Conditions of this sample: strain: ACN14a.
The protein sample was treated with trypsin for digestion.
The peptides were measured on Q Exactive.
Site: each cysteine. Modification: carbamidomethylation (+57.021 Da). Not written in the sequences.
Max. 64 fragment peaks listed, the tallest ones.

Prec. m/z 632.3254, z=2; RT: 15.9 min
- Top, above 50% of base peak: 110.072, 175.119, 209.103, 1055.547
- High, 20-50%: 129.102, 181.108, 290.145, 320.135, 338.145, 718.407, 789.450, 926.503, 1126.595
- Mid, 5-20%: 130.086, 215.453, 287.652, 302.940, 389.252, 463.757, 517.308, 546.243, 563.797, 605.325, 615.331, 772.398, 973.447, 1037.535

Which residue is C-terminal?
R, that is, arginine.

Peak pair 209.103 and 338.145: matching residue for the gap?
The match is glutamate (E): gap 129.042, residue mass 129.043.

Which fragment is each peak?
110.07 = H immonium; 175.12 = y(1); 181.11 = a(2); 209.10 = b(2); 320.14 = b(3)-H2O; 338.15 = b(3); 389.25 = y(3); 463.76 = y(8)++; 546.24 = b(5); 563.80 = y(10)++; 605.33 = y(5); 718.41 = y(6); 789.45 = y(7); 926.50 = y(8); 1037.54 = y(9)-H2O; 1055.55 = y(9); 1126.60 = y(10)

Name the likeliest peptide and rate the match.
1) HAEHALSETLR	99%

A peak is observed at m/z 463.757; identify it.
For m/z 463.757, the assignment is y(8)++: the last 8 residues (HALSETLR), charge 2+.

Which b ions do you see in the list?
b2, b3 and b5.

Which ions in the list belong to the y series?
y1, y3, y5, y6, y7, y8, y9 and y10.

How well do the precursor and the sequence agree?
Expected m/z 632.3257; deviation -0.4 ppm.